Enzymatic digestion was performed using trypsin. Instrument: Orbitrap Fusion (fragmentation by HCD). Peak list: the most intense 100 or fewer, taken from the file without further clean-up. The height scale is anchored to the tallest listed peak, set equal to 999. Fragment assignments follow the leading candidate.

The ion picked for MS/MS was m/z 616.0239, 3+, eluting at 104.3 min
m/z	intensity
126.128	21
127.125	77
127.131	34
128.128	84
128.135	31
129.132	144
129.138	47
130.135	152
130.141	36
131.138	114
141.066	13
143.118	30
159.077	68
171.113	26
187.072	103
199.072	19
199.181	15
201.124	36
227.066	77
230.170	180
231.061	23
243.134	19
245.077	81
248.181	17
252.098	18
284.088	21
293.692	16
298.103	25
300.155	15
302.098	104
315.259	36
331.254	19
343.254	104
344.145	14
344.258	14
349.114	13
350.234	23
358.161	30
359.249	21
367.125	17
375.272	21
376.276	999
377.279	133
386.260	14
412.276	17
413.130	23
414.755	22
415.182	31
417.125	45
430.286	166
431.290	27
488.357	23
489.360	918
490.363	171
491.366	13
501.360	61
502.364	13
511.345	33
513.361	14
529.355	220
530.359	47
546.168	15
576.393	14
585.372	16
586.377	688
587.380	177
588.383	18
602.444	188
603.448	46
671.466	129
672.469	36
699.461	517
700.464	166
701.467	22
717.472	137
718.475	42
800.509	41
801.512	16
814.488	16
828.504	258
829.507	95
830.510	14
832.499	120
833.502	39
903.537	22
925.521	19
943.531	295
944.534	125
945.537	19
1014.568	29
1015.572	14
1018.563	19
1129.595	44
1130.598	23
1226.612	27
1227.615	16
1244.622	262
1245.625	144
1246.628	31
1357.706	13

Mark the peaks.
376.28,y1
489.36,y2
602.44,y3
717.47,y4
832.50,y5
903.54,y6
1018.56,y7
343.25,b1
430.29,b2
529.36,b3
586.38,b4
699.46,b5
828.50,b6
943.53,b7
1014.57,b8
1129.60,b9
1244.62,b10
1357.71,b11
359.25,y1-NH3
350.23,y4-H2O 2+
814.49,y5-H2O
412.28,b2-H2O
511.35,b3-H2O
925.52,b7-H2O
1226.61,b10-H2O
315.26,a1
501.36,a3
671.47,a5
800.51,a6
143.12,int(GL-CO)
159.08,int(DA-CO)
171.11,int(GL)
187.07,int(DA)
227.07,int(ED-H2O)
231.06,int(DD)
243.13,int(LE)
245.08,int(ED)
300.16,int(GLE)
302.10,int(DAD)
344.15,int(DDL)
358.16,int(LED)
415.18,int(GLED)
417.13,int(DADD)
230.17,whole tag
126.13,reporter
127.13,reporter
127.13,reporter
128.13,reporter
128.14,reporter
129.13,reporter
129.14,reporter
130.14,reporter
130.14,reporter
131.14,reporter
344.26,b1 isotope
377.28,y1 isotope
431.29,b2 isotope
490.36,y2 isotope
491.37,y2 2nd isotope
502.36,a3 isotope
530.36,b3 isotope
587.38,b4 isotope
588.38,b4 2nd isotope
603.45,y3 isotope
672.47,a5 isotope
700.46,b5 isotope
701.47,b5 2nd isotope
718.48,y4 isotope
801.51,a6 isotope
829.51,b6 isotope
830.51,b6 2nd isotope
833.50,y5 isotope
944.53,b7 isotope
945.54,b7 2nd isotope
1015.57,b8 isotope
1130.60,b9 isotope
1227.62,b10-H2O isotope
1245.63,b10 isotope
1246.63,b10 2nd isotope

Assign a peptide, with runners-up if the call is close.
[+229.1629]-LSVGLEDADDLIK[+229.1629]
Confidence in the match: very strong

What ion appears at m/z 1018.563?
Peak m/z 1018.563 -> y7: the last 7 residues (DADDLIK), charge 1+.